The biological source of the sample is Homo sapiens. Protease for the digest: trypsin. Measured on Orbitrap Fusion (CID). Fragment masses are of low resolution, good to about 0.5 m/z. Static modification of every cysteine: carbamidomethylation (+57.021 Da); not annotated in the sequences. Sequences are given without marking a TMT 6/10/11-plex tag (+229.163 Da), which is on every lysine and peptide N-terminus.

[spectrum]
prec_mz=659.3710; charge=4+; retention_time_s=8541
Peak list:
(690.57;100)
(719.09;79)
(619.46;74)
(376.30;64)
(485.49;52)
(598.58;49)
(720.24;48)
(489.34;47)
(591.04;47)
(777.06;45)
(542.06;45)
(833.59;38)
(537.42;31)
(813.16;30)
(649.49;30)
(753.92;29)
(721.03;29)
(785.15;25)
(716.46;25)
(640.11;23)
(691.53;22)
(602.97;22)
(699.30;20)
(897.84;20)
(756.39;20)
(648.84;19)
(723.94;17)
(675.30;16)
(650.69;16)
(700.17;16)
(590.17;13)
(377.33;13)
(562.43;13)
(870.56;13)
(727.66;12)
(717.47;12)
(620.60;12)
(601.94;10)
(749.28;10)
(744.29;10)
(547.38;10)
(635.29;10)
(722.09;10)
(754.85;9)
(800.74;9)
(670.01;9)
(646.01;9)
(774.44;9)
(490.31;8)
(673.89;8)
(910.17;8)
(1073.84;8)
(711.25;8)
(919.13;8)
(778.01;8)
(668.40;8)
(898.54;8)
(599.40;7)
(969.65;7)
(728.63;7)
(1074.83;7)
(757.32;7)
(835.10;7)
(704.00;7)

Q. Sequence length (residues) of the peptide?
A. 21 residues.

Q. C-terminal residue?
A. Lysine [K].

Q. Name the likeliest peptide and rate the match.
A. ILATGANVILTTGGIDDMCLK, probability 99%

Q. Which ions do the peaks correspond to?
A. b12-H2O++ at 690.57, b13-H2O++ at 719.09, y9++ at 619.46, y1 at 376.30, b10++ at 598.58, y2 at 489.34, y8++ at 591.04, y12++ at 777.06, y13++ at 833.59, b15++ at 813.16, y3 at 649.49, b11-H2O++ at 640.11, b12++ at 699.30, b6 or b14++ at 756.39, b11++ at 648.84, y3 13C at 650.69, y1 13C at 377.33, y7++ at 562.43, b7 or b16++ at 870.56, y10++ at 670.01, y2 13C at 490.31, b19++ at 1073.84, b17-H2O++ at 919.13, b8 at 969.65

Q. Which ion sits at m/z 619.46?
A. The ion y9++ accounts for m/z 619.46: the last 9 residues (GGIDDMCLK), charge 2+.